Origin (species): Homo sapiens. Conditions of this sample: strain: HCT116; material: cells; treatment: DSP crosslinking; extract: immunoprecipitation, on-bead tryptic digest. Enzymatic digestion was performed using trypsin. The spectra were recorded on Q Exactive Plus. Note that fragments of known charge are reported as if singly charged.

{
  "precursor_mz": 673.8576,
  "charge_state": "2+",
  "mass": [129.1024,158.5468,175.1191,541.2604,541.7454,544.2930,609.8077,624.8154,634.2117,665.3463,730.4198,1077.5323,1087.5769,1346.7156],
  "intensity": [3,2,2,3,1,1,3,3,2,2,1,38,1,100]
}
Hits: {"KMEEVKEANIR": "fairly high, 90%"}
Formula: C56H99N17O19S | Calculated monoisotopic mass: 1345.7024 Da | Precursor error: -1.3 ppm | Explained intensity: 68% | Bond coverage: 4 of 10 | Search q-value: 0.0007 | Protein: Poly [ADP-ribose] polymerase 1 (PARP1, P09874) | Location: 442-452 | Protein's organism: Homo sapiens | Order not fixed by the main ion series: E3-V5, K6-I10
Assignments: 175.1191 = y1; 544.2930 = y9^2+; 609.8077 = y10^2+; 665.3463 = prec-17^2+; 730.4198 = y6; 1087.5769 = y9; 1346.7156 = prec